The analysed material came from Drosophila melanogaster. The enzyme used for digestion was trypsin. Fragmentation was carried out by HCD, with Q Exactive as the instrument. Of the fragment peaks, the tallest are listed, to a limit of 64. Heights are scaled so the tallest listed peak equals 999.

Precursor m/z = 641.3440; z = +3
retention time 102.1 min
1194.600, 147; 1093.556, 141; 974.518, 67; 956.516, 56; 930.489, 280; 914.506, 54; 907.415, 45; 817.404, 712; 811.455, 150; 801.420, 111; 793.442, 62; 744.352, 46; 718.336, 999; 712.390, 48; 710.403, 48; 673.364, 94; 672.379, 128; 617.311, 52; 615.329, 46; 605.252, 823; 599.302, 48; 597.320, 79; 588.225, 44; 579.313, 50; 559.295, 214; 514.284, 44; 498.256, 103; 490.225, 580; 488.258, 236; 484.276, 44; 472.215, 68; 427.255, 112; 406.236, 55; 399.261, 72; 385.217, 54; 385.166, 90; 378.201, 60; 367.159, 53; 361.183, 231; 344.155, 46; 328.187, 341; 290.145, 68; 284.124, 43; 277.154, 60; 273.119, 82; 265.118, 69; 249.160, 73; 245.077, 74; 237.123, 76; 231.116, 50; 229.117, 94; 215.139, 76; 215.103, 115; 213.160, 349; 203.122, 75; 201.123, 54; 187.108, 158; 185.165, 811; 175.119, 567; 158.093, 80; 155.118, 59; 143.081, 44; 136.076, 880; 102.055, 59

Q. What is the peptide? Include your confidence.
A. VIDVSTITYLVLDEADR - 99%

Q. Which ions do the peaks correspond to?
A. y6 at 718.336, imm Y at 136.076, y5 at 605.252, a2 at 185.165, y7 at 817.404, y4 at 490.225, y1 at 175.119, b2 at 213.160, b3 at 328.187, y8 at 930.489, y3 at 361.183, int(VS) at 187.108, b8-H2O at 811.455, y10 at 1194.600, y9 at 1093.556, int(DV) at 215.103, b4 at 427.255, int(ID) at 229.117, y2-NH3 at 273.119, y1-NH3 at 158.093, b6-H2O at 597.320, int(TY-CO) at 237.123, int(TI) at 215.139, int(DE) at 245.077, int(YL-CO) at 249.160, a4 at 399.261, int(TY) at 265.118, y4-H2O at 472.215, y2 at 290.145, b9-H2O at 974.518, int(YL) at 277.154, int(ITY) at 378.201, imm E at 102.055, int(ID-CO) at 201.123, b7-H2O at 710.403, b6 at 615.329, y3-NH3 at 344.155, y5-NH3 at 588.225, b5 at 514.284

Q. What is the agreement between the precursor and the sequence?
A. From the calculated m/z, 641.3421, an error of +3.0 ppm follows.

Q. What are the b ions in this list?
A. b2, b3, b4, b5 and b6.

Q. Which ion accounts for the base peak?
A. m/z 718.336: y6, the last 6 residues (LDEADR), charge 1+.